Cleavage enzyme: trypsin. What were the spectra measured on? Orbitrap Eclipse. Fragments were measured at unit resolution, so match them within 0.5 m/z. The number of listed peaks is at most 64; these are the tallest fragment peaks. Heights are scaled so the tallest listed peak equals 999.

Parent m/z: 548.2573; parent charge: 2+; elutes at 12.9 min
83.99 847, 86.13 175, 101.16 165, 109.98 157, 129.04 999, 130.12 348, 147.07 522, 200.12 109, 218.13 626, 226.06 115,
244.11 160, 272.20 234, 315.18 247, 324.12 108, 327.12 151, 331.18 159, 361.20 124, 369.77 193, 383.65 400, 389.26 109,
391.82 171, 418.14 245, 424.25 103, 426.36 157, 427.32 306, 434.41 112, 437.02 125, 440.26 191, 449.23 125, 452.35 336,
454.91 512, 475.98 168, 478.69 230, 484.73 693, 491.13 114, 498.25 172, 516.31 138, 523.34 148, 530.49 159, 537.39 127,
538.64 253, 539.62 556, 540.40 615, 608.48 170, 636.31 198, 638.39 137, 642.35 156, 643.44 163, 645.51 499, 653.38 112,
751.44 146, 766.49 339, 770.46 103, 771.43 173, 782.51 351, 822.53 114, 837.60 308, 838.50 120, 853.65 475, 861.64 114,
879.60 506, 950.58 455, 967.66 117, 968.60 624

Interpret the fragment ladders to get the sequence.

Precursor m/z 548.2573, charge 2+, neutral mass 1094.500 Da.

y ions in order from the C-terminus, measured from water plus a proton (19.018):
y1 147.07: +128.05 = K/Q
y2 218.13: +71.06 = A
y3 315.18: +97.05 = P
y4 452.35: +137.17 = H
y? 638.39: +186.04 = a mass that would fit W, or A + D, or E + G, or S + V
y? 766.49: +128.10 = K/Q
y? 837.60: +71.11 = A
Remaining mass between the last y ion and MH+: 257.91 = a gap consistent with E + E

Partial sequence: <gap 257.91>A(K/Q)<gap 186.04>HPA(K/Q).

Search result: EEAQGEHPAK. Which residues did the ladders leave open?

- EE: calculated 258.085, observed 257.91
- GE: calculated 186.064, observed 186.04
Total: 1094.499 Da calculated, 1094.500 Da from the precursor.

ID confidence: 99%
Fragment assignments:
109.98  immonium H
129.04  y1-H2O+
147.07  y1+
200.12  y2-H2O+
218.13  y2+
315.18  y3+
383.65  y7++
440.26  b4-H2O+
452.35  y4+
498.25  b5-NH3+
539.62  precursor-H2O++
638.39  y6+
766.49  y7+
837.60  y8+
838.50  y8+ iso1